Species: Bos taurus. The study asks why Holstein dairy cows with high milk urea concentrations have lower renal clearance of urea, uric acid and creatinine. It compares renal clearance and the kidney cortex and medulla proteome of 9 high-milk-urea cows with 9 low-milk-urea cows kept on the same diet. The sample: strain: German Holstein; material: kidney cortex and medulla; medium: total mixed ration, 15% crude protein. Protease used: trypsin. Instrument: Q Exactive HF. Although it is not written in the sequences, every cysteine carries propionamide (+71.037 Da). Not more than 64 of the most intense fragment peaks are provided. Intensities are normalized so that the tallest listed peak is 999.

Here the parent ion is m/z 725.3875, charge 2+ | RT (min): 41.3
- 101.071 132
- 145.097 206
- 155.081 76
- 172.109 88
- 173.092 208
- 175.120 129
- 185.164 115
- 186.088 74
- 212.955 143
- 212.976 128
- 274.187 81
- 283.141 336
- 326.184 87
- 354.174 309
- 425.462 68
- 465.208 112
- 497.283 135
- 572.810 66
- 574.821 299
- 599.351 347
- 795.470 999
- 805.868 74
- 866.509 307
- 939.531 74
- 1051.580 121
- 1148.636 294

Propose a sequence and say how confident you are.
1. TAEPGQAPVPVEVR	99%

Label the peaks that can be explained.
795.470 y7
599.351 y5
283.141 internal PGQ
354.174 internal PGQA
866.509 y8
574.821 y11^2+
1148.636 y11
173.092 b2
145.097 a2
101.071 Q immonium
175.120 y1
1051.580 y10
274.187 y2
155.081 b2-H2O
186.088 internal GQ

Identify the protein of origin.
Leucine-rich repeat-containing protein 14 (LRRC14, A5PJJ5), residues 155 to 168; the same sequence is also encoded elsewhere (other genes: 1).

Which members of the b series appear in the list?
b2.

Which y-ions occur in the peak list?
y1, y2, y5, y7, y8, y10 and y11.

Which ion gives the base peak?
At m/z 795.470 the ion is y7, which denotes the last 7 residues (PVPVEVR), charge 1+.